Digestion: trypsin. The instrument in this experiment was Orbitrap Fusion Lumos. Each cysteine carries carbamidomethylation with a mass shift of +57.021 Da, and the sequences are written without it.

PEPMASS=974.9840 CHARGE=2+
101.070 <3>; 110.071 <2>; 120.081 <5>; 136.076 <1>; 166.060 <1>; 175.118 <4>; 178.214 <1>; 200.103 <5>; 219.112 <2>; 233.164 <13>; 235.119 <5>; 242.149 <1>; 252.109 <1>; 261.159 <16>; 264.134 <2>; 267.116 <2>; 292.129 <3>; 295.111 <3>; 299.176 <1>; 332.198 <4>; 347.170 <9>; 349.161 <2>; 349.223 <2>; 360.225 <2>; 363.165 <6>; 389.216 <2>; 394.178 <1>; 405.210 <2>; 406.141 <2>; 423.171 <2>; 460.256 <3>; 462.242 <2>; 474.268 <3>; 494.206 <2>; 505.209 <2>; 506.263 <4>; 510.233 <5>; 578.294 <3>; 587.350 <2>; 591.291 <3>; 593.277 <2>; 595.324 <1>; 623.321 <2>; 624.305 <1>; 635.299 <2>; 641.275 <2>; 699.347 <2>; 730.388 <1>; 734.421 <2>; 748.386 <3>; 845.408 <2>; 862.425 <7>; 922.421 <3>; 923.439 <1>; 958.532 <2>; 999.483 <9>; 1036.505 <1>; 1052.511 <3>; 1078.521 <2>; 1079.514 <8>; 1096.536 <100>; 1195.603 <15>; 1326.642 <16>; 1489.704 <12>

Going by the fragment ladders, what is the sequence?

For precursor m/z 974.9840 and charge 2+: neutral mass 1947.953 Da.

Reading the y ions from the C-terminus, with water plus a proton (19.018) as the start:
y1 175.118: +156.100 = R
y3 405.210: +230.092 = tentatively E + T, or M + V, order unknown
y5 635.299: +230.089 = tentatively E + T, or M + V, order unknown
y6 748.386: +113.087 = L/I
y7 862.425: +114.039 = N
y8 999.483: +137.058 = H
y9 1096.536: +97.053 = P
y10 1195.603: +99.067 = V
y11 1326.642: +131.039 = M
y12 1489.704: +163.062 = Y
Difference between MH+ and the last y ion: 459.26 = an open gap

Beginning at a proton (1.007), read the b ions from the N-terminus:
b2 261.159: +260.152 = tentatively F + L/I, order unknown
b3 332.198: +71.039 = A
b4 460.256: +128.058 = Q
b5 623.321: +163.065 = Y

Partial sequence: {260.152}AQYMVPHNL{230.089}{230.092}R. L stands for leucine or isoleucine, which have the same mass.

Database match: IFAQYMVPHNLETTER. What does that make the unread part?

260.152 = IF (calculated 260.152)
230.089 = ET (calculated 230.090)
230.092 = TE (calculated 230.090)
Total: 1947.951 Da calculated, 1947.953 Da from the precursor.

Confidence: 99%
Fragment annotation:
101.07,immonium Q
110.07,immonium H
120.08,immonium F
136.08,immonium Y
175.12,y1+
200.10,int AQ
219.11,int FA
233.16,a2+
235.12,int PH
252.11,int HN
261.16,b2+
264.13,int QY-CO
267.12,int YM-CO
292.13,int QY
295.11,int YM
332.20,b3+
347.17,int FAQ
349.16,int PHN
363.17,int AQY
394.18,int YMV
405.21,y3+
423.17,int QYM
460.26,b4+
462.24,int PHNL
494.21,int AQYM
510.23,int FAQY
591.29,int PHNLE
595.32,a5+
623.32,b5+
635.30,y5+
748.39,y6+
862.43,y7+
999.48,y8+
1078.52,y9-H2O+
1079.51,y9-NH3+
1096.54,y9+
1195.60,y10+
1326.64,y11+
1489.70,y12+